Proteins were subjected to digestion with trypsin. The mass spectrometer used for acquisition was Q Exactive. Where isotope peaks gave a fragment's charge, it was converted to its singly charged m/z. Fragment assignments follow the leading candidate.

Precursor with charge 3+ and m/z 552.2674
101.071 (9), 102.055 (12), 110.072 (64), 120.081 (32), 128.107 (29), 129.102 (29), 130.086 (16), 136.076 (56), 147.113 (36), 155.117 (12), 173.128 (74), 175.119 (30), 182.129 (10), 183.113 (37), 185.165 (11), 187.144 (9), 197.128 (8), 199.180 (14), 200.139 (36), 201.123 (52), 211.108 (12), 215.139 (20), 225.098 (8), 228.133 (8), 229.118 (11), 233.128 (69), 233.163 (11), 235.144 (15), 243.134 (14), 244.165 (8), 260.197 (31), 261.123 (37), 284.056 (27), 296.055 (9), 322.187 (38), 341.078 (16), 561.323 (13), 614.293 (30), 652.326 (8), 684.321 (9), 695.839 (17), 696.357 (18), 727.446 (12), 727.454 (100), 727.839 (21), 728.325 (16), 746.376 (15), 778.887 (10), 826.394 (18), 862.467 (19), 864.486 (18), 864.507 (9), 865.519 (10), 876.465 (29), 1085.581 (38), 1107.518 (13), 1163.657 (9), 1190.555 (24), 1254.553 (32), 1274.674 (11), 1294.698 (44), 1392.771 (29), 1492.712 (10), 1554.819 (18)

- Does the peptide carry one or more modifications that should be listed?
  Yes; oxidation on M5.

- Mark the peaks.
  a2: 173.128
immonium H: 110.072
immonium Y: 136.076
b2: 201.123
y2: 322.187
b2-H2O: 183.113
y9: 1254.553
immonium F: 120.081
y4: 614.293
y1: 175.119
y9-CH4SO: 1190.555
y11++: 727.839
y11-CH4SO++: 695.839
y8: 1107.518
immonium E: 102.055
y10++: 684.321
y10-CH4SO++: 652.326

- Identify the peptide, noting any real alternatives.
  VTSLM[Oxidation]ENHLYEFR, 99%

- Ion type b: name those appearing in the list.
  b2.

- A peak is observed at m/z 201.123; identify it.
  The ion b2 gives the peak at m/z 201.123; it corresponds to the first 2 residues (VT), charge 1+.

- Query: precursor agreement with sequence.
  By calculation the m/z is 552.2680, which means an error of -1.0 ppm.

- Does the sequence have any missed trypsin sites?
  No, none.